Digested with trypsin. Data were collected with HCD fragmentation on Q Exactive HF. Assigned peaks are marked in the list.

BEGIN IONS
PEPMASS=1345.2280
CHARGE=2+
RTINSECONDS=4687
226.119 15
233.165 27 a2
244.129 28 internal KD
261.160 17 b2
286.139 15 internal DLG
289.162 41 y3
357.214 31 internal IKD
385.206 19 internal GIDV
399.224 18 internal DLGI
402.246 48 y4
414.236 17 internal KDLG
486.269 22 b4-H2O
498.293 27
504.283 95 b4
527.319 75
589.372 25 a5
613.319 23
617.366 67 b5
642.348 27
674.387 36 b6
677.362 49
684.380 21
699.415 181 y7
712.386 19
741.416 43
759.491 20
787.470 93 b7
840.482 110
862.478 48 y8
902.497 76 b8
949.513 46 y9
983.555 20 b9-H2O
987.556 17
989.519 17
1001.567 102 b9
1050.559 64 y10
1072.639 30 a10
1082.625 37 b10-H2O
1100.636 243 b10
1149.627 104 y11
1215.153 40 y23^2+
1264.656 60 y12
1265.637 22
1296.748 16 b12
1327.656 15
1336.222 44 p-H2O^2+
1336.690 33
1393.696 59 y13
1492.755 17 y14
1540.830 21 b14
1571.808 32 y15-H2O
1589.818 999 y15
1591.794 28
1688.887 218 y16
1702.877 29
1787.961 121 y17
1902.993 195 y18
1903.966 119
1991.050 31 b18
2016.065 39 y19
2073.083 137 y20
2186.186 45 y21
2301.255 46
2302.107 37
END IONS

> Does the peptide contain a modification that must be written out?
Modifications to report: none.

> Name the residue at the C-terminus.
Arginine, R.

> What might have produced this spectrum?
FIKDLGIDVVPVEDVTSYPSILGGR
Confidence: confident
Other candidates: n/a

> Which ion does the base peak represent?
The ion at m/z 1589.818 is y15, corresponding to the last 15 residues (PVEDVTSYPSILGGR), charge 1+.

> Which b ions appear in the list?
b2, b4, b5, b6, b7, b8, b9, b10, b12, b14 and b18.